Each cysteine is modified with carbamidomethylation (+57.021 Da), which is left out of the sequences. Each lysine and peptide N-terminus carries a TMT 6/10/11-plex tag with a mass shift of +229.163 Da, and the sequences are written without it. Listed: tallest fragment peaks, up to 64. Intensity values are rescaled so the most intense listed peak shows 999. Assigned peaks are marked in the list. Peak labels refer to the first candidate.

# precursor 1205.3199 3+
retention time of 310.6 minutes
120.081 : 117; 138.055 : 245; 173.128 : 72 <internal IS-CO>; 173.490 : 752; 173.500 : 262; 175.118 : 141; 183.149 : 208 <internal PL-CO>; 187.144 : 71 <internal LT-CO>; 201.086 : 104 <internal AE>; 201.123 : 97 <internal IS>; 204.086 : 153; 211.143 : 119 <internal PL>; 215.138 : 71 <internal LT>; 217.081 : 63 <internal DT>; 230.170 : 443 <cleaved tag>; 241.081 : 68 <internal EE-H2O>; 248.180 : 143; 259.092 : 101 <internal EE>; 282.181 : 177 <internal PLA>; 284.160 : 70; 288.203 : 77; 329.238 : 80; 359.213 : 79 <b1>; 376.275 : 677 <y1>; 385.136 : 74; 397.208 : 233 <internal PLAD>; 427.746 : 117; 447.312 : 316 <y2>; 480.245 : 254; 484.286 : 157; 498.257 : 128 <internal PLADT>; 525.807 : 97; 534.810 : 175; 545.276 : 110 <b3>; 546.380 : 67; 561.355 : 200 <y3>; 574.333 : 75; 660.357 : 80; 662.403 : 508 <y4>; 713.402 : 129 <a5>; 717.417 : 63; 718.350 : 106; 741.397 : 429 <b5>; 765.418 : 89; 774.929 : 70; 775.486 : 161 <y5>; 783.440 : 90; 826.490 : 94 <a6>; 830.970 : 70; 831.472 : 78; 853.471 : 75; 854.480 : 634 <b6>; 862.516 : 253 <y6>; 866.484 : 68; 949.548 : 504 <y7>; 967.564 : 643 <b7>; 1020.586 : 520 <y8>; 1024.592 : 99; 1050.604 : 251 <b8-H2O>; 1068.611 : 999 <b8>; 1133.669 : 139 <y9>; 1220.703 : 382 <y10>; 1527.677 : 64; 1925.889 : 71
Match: EEGPVILTPLADTIAEEGDTISLASSITNAK
Confidence: 0.99
Calculated mass: 3612.9391 Da; Error: -0.4 ppm; Matched intensity: 69%; Cleavages seen: 16 of 30; Measured neutral mass: 3612.938 Da; Order taken from the database: E2-G3, P4-V5, P9-I21

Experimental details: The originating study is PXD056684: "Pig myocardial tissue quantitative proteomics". The origin of the sample is Sus scrofa domesticus. Sample details: strain: Large White; material: myocardial tissue. The protease used was trypsin. Acquired on Orbitrap Fusion with HCD.